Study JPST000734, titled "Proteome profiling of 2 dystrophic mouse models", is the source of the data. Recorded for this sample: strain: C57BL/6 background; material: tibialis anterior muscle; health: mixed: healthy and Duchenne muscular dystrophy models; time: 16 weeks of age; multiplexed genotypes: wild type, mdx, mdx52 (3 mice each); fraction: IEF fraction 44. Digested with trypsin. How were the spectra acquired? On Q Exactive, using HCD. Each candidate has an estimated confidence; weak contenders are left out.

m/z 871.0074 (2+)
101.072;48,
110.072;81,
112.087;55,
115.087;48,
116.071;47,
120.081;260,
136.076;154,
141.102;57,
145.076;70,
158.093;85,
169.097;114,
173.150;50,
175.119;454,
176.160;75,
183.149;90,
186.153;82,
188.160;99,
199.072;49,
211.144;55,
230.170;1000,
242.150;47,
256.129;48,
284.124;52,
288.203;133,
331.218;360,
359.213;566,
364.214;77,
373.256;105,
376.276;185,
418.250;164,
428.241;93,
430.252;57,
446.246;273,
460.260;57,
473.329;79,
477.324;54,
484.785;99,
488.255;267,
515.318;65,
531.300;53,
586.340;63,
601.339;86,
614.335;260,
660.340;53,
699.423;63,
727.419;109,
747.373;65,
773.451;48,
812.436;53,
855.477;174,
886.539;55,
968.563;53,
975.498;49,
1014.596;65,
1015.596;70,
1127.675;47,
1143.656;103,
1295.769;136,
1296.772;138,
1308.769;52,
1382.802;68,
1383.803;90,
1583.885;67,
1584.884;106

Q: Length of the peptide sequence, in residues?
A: 14 residues long.

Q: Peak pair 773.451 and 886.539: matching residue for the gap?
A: The two peaks differ by 113.088; this matches leucine or isoleucine (L/I), residue mass 113.084.

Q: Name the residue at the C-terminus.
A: R = arginine.

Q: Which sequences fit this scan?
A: (tmt)-ESPAIQLASLEVVR - 99%

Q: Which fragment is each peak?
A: imm(Q) 101.072 | imm(R-NH3) 112.087 | y1-NH3 158.093 | y1 175.119 | cleaved tag 230.170 | int. SPA 256.129 | a1 331.218 | b1 359.213 | y3 373.256 | a2 418.250 | b2 446.246 | a4 586.340 | b4 614.335 | a5 699.423 | b5 727.419 | y7 773.451 | b6 855.477 | y8 886.539 | b7 968.563 | y9 1014.596 | y9 13C 1015.596 | y10 1127.675 | y12 1295.769 | y12 13C 1296.772 | y13 1382.802 | y13 13C 1383.803

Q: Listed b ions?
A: b1, b2, b4, b5, b6 and b7.

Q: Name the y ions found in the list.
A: y1, y3, y7, y8, y9, y10, y12 and y13.